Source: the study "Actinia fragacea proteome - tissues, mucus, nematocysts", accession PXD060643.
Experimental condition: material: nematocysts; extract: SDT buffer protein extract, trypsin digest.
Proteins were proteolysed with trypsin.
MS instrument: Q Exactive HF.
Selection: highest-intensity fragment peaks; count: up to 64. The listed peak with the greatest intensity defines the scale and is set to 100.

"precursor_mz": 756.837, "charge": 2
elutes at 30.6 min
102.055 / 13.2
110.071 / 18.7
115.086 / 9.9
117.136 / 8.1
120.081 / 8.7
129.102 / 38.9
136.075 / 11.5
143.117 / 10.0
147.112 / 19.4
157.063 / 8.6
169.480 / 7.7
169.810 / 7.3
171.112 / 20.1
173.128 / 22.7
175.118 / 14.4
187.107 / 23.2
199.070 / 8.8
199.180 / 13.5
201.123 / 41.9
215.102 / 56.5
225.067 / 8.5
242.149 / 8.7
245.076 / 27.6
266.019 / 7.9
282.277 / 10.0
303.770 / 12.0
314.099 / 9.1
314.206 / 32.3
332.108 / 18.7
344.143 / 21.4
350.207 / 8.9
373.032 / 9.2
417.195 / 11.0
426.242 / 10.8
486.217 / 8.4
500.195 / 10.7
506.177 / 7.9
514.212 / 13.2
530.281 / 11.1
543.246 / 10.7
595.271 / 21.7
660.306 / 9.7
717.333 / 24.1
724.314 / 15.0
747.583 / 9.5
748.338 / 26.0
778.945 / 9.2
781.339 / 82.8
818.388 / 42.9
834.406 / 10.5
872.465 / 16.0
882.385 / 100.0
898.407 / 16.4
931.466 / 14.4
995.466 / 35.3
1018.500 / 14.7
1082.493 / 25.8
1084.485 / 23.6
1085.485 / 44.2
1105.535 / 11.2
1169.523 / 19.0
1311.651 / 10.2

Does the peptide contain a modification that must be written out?
Yes: oxidation on M12.

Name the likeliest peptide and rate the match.
VDESSLTGESDM(+15.99)VK
Estimated probability: 99%

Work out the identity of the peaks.
882.385 (y8+), 781.339 (y7+), 215.102 (b2+), 818.388 (y8-CH4SO+), 129.102 (y1-H2O+), 995.466 (y9+), 1082.493 (y10+), 717.333 (y7-CH4SO+), 187.107 (a2+), 595.271 (y5+), 344.143 (b3+), 147.112 (y1+), 1169.523 (y11+), 332.108 (int DES), 724.314 (y6+), 1018.500 (y10-CH4SO+), 931.466 (y9-CH4SO+), 102.055 (E immonium), 1105.535 (y11-CH4SO+), 417.195 (int ESSL), 500.195 (b5-H2O+), 314.099 (int DES-H2O)

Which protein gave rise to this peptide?
Calcium-transporting ATPase (LOC116299016, A0A6P8ICL2, Actinia tenebrosa), residues 226 to 239.

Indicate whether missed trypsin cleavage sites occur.
None were missed.

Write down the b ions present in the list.
b2 and b3.

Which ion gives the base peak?
Ion y8+ is the peak at m/z 882.385: the last 8 residues (TGESDMVK), charge 1+.